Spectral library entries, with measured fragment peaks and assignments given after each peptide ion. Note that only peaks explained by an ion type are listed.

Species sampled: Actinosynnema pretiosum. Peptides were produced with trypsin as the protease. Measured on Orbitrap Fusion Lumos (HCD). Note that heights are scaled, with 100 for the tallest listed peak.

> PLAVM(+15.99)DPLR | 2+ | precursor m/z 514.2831
158.092 / 4.0 [y1-NH3]; 175.119 / 27.8 [y1]; 183.149 / 52.3 [a2]; 211.144 / 27.3 [b2]; 282.180 / 17.0 [b3]; 367.245 / 3.4 [y3-H2O]; 368.229 / 15.9 [y3-NH3]; 385.255 / 100.0 [y3]; 500.280 / 4.6 [y4]; 583.318 / 8.8 [y5-CH4SO]
647.317 / 7.7 [y5]; 682.383 / 16.8 [y6-CH4SO]; 746.386 / 6.2 [y6]; 753.423 / 61.6 [y7-CH4SO]; 817.422 / 16.0 [y7]; 866.508 / 30.0 [y8-CH4SO]; 930.508 / 6.8 [y8]
ID confidence: 0.99

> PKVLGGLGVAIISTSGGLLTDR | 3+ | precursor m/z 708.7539
175.119 / 18.4 [y1]; 228.134 / 3.3 [internal LGG]; 290.145 / 2.7 [y2]; 315.166 / 2.4 [internal SGGL]; 333.224 / 4.7 [b7^2]; 361.734 / 11.2 [b8^2]; 374.166 / 3.2 [y3-NH3]; 391.193 / 5.2 [y3]; 411.269 / 13.7 [b9^2]; 438.316 / 5.3 [b4]
446.787 / 7.0 [b10^2]; 495.335 / 3.0 [b5]; 504.277 / 5.7 [y4]; 552.358 / 18.6 [b6]; 617.361 / 2.4 [y5]; 665.442 / 14.8 [b7]; 674.382 / 6.7 [y6]; 722.463 / 100.0 [b8]; 731.403 / 18.9 [y7]; 818.436 / 17.7 [y8]
821.531 / 36.4 [b9]; 892.568 / 66.4 [b10]; 919.482 / 15.7 [y9]; 988.499 / 3.1 [y10-H2O]; 1005.652 / 14.0 [b11]; 1006.501 / 37.6 [y10]; 1119.594 / 18.3 [y11]; 1232.683 / 4.1 [y12]; 1303.718 / 2.4 [y13]
ID confidence: 0.99

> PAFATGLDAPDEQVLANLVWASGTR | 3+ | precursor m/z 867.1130
159.090 / 21.9 [imm(W)]; 169.097 / 42.9 [b2]; 175.119 / 27.6 [y1]; 186.087 / 14.6 [internal AN]; 200.139 / 13.7 [internal QV-CO]; 213.087 / 51.6 [internal PD]; 228.134 / 15.8 [internal QV]; 299.170 / 33.4 [internal LAN]; 316.164 / 55.9 [b3]; 333.188 / 21.8 [y3]
342.129 / 58.1 [internal PDE]; 387.201 / 35.5 [b4]; 403.192 / 20.8 [y4-NH3]; 420.220 / 32.8 [y4]; 488.251 / 16.5 [b5]; 491.256 / 42.7 [y5]; 545.272 / 17.2 [b6]; 569.254 / 15.0 [internal PDEQV]; 658.356 / 22.6 [b7]; 677.335 / 100.0 [y6]
755.373 / 20.4 [b8-H2O]; 773.382 / 57.7 [b8]; 776.403 / 85.8 [y7]; 826.402 / 22.6 [b9-H2O]; 844.419 / 52.3 [b9]; 889.486 / 27.5 [y8]; 1003.529 / 64.1 [y9]; 1056.506 / 19.3 [b11]; 1057.532 / 15.9 [y10-NH3]; 1074.567 / 74.1 [y10]
1187.650 / 65.6 [y11]; 1286.726 / 17.0 [y12]; 1313.599 / 14.0 [b13]
ID confidence: 0.99